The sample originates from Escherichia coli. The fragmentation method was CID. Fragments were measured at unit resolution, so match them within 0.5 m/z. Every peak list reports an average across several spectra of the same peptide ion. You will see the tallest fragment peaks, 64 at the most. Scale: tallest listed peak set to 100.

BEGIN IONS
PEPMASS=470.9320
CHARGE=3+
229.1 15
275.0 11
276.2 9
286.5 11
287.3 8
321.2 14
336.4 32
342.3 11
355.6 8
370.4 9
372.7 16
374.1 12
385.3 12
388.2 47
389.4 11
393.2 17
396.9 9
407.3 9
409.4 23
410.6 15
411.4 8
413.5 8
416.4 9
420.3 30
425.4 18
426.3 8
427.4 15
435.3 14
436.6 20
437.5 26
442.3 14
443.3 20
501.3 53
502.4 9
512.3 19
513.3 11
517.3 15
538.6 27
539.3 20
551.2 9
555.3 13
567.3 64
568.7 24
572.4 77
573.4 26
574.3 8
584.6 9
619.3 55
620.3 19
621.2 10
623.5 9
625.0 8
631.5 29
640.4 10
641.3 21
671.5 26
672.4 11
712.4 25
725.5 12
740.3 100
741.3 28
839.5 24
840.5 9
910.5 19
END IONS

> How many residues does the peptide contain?
The peptide has 12 residues.

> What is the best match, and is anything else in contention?
MPWPEVVALLQK
Chance of being right: 0.99

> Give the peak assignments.
b2 at 229.1; y6++ at 336.4; y3 at 388.2; y3 13C at 389.4; b7++ at 420.3; y4 at 501.3; y4 13C at 502.4; b4 or b9++ at 512.3; y5 at 572.4; y5 13C at 573.4; y11++ at 640.4; b5 at 641.3; y6 at 671.5; y6 13C at 672.4; b6 at 740.3; b6 13C at 741.3; b7 at 839.5; b7 13C at 840.5; b8 at 910.5

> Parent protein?
tRNA-dihydrouridine(16) synthase (dusC, P33371), residues 244 to 255.

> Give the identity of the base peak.
The peak at m/z 740.3 is b6: the first 6 residues (MPWPEV), charge 1+.